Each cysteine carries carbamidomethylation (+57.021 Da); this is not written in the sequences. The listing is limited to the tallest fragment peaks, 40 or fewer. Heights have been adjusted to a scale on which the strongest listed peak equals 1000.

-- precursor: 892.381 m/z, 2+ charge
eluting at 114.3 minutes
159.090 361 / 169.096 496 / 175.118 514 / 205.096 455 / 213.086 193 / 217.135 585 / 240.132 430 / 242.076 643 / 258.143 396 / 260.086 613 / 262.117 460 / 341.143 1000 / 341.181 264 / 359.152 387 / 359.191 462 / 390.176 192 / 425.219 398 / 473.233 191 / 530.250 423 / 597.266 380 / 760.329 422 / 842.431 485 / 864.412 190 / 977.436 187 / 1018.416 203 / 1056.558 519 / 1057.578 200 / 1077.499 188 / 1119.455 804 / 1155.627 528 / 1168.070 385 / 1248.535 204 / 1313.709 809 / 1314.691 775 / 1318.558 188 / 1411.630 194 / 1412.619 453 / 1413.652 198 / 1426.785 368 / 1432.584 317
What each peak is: 425.219 (y3 +MFK); 597.266 (y5 +GD); 760.329 (y6 +Y); 1018.416 (y8 +EE); 1119.455 (y9 +T); 1318.558 (y11 +AQ); 1432.584 (y12 +N); 205.096 (b2 +FG)
ID: FGFNAQTEEYGDMFK, near certain, 99%
Molecular formula: C81H110N18O26S
Monoisotopic mass: 1782.7559 Da
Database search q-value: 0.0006
Neutral mass: 1782.747 Da
Stretches of unproven order: F1-G2, A5-Q6, G11-D12, M13-K15

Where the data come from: The proteins were cleaved with trypsin. The peptide ions were fragmented by HCD; the mass spectrometer was Q Exactive.